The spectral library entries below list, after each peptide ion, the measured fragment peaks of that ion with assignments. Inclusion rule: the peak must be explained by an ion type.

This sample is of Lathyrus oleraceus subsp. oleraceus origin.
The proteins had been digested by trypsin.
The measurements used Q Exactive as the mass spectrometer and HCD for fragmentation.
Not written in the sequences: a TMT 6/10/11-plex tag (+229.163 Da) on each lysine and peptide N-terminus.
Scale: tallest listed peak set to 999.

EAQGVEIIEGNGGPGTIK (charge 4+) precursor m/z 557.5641
155.08; 106 [GP internal] / 172.07; 76 [GN internal] / 197.13; 75 [TI-H2O internal] / 215.14; 186 [TI internal] / 230.17; 319 [cleaved tag] /
238.12; 87 [PGT-H2O internal] / 243.13; 154 [EI internal] / 256.13; 79 [PGT internal] / 315.21; 65 [y4-H2O²⁺] / 331.22; 82 [a1] /
359.21; 217 [b1] / 363.74; 139 [y5-H2O²⁺] / 372.74; 64 [y5²⁺] / 376.28; 917 [y1] / 402.25; 60 [a2] /
430.25; 238 [b2] / 489.36; 392 [y2] / 530.31; 68 [a3] / 590.41; 169 [y3] / 615.33; 999 [b4] /
629.42; 139 [y4-H2O] / 647.43; 188 [y4] / 686.40; 181 [a5] / 714.40; 371 [b5] / 726.47; 102 [y5-H2O] /
744.48; 137 [y5] / 815.45; 101 [a6] / 843.44; 669 [b6] / 956.53; 124 [b7]
Conf.: secure, 99%

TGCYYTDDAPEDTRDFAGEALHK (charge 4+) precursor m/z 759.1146
110.07; 593 [immonium H] / 136.08; 862 [immonium Y] / 187.07; 58 [DA internal] / 199.11; 55 [PE-CO internal] / 217.08; 105 [TD internal] /
227.10; 58 [PE internal] / 230.17; 764 [cleaved tag] / 231.06; 52 [DD internal] / 257.17; 749 [y2²⁺] / 303.22; 68 [a1] /
313.71; 57 [y3²⁺] / 331.22; 120 [b1] / 332.11; 114 [TDD internal] / 342.13; 77 [PED internal] / 376.28; 999 [y1] /
388.24; 102 [b2] / 463.25; 107 [a3] / 491.25; 380 [b3] / 513.33; 749 [y2] / 626.32; 306 [a4] /
626.42; 102 [y3] / 654.31; 594 [b4] / 697.45; 69 [y4] / 737.40; 170 [y11²⁺] / 789.38; 140 [a5] /
817.37; 225 [b5] / 907.97; 113 [y14²⁺] / 943.49; 56 [y15²⁺] / 1033.45; 112 [b7] / 1148.48; 198 [b8] /
1168.99; 52 [b19²⁺]
Conf.: secure, 99%

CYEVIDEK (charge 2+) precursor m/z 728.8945
136.08; 142 [immonium Y] / 230.17; 999 [cleaved tag] / 305.18; 150 [a1] / 333.18; 220 [b1] / 376.28; 265 [y1] /
468.25; 121 [a2] / 496.24; 133 [b2] / 505.32; 354 [y2] / 597.29; 181 [a3] / 620.34; 92 [y3] /
625.28; 573 [b3] / 696.36; 80 [a4] / 724.35; 204 [b4] / 733.43; 91 [y4] / 837.44; 63 [b5] /
952.47; 119 [b6]
Conf.: secure, 99%

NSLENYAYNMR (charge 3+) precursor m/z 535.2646
136.08; 999 [immonium Y] / 158.09; 85 [y1-NH3] / 175.12; 190 [y1] / 207.11; 91 [YA-CO internal] / 230.17; 168 [cleaved tag] /
235.11; 54 [YA internal] / 250.12; 59 [NY-CO internal] / 278.11; 131 [NY internal] / 289.13; 99 [y2-NH3] / 306.16; 74 [y2] /
316.22; 47 [a1] / 344.21; 261 [b1] / 349.15; 54 [NYA internal] / 403.18; 79 [y3-NH3] / 403.25; 223 [a2] /
413.23; 80 [b2-H2O] / 420.20; 107 [y3] / 431.25; 634 [b2] / 516.33; 122 [a3] / 526.32; 42 [b3-H2O] /
544.33; 251 [b3] / 583.27; 275 [y4] / 645.38; 71 [a4] / 654.30; 188 [y5] / 673.37; 232 [b4] /
759.42; 35 [a5] / 787.41; 200 [b5] / 817.37; 37 [y6]
Conf.: secure, 99%

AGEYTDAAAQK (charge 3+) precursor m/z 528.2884
115.09; 56 [AA-CO internal] / 136.08; 525 [immonium Y] / 143.08; 64 [AA internal] / 159.08; 38 [GE-CO internal] / 187.07; 53 [GE internal] /
199.07; 36 [TD-H2O internal] / 217.08; 121 [TD internal] / 230.17; 399 [cleaved tag] / 244.16; 95 [y2-NH3²⁺] / 273.21; 56 [a1] /
301.21; 109 [b1] / 358.23; 133 [b2] / 376.28; 635 [y1] / 459.28; 179 [a3] / 486.32; 42 [y2-H2O] /
487.27; 999 [b3] / 487.31; 247 [y2-NH3] / 504.33; 381 [y2] / 575.37; 308 [y3] / 622.34; 117 [a4] /
646.41; 96 [y4] / 650.33; 341 [b4] / 723.39; 31 [a5] / 733.37; 108 [b5-H2O] / 751.38; 66 [b5] /
848.40; 35 [b6-H2O] / 866.41; 691 [b6] / 937.45; 82 [b7]
Conf.: secure, 99%